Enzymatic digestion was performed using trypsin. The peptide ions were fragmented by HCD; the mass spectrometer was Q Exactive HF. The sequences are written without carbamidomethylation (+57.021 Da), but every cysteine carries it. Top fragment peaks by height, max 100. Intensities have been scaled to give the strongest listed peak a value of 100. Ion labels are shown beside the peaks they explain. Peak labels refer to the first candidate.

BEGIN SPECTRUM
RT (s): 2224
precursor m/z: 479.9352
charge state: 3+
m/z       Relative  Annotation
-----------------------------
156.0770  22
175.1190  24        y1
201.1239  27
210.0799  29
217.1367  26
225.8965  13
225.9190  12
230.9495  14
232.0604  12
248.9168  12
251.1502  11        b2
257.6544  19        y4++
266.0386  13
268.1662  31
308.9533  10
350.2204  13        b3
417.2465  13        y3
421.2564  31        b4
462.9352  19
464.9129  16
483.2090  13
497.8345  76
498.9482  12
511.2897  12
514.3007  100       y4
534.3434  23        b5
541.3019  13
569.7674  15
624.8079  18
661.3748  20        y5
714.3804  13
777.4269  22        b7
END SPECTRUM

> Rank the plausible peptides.
- LHVALQDFPLER (confidence 99%)

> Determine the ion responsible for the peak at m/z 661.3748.
Peak at m/z 661.3748, assigned y5: the last 5 residues (FPLER), charge 1+.

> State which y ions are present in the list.
y1, y3, y4 and y5.